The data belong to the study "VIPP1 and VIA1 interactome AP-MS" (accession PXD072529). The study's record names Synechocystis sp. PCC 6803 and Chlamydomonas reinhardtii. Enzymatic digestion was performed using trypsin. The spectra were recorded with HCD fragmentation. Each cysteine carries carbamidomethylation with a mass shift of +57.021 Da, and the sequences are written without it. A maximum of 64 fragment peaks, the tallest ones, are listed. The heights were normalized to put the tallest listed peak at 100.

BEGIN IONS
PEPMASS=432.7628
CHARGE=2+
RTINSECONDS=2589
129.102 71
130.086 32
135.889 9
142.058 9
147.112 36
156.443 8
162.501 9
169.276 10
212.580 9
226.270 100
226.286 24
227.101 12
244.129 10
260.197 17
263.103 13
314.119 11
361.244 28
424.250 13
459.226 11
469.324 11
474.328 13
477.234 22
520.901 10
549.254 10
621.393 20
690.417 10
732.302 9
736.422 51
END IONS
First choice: KDFITLK (very high, 99%)
Modifications: none
Elemental formula: C41H69N9O11
Calculated mass: 863.5117 Da
Bond coverage: 6 of 6
From protein: DNA-directed RNA polymerase subunit beta'' (rpoC2, Q7PCJ6)
Precursor neutral mass: 863.511 Da
Order not fixed by the main ion series: none
Matched peaks: 129.102 -> y1-H2O, 736.422 -> y6, 147.112 -> y1, 130.086 -> y1-NH3, 361.244 -> y3, 477.234 -> int. DFIT, 621.393 -> y5, 260.197 -> y2, 474.328 -> y4, 424.250 -> precursor-NH3 2+, 227.101 -> b2-NH3, 244.129 -> b2